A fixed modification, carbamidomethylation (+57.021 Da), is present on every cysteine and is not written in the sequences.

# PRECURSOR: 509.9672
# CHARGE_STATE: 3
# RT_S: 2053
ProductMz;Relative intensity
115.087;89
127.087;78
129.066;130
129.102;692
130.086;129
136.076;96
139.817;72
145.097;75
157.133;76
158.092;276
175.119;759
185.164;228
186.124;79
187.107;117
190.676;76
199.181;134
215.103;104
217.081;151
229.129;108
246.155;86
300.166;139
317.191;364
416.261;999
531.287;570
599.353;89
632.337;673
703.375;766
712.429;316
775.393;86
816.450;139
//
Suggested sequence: AGKKDVLIATDVAAR
ID confidence: 0.99
Mods: none
Molecular formula: C66H118N20O21
Error: +1.1 ppm
Backbone bonds with an ion: 10 of 14
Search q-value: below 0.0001
Neutral mass: 1526.880 Da
Residues whose order the peaks leave open: A1-G2, K3-V6
Ion assignments:
- b2, 129.066
- y1-NH3, 158.092
- y1, 175.119
- internal GK, 186.124
- internal DV-CO, 187.107
- internal DV, 215.103
- internal TD, 217.081
- y2-NH3, 229.129
- y2, 246.155
- y3-NH3, 300.166
- y3, 317.191
- y4, 416.261
- y5, 531.287
- b6, 599.353
- y6, 632.337
- y7, 703.375
- b7, 712.429
- y8, 816.450

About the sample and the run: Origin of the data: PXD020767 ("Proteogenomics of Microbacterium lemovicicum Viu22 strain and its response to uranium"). Origin (species): Microbacterium sp. LEw-1055. Sample details: strain: Viu22. Protease: trypsin. The instrument used was Q Exactive HF.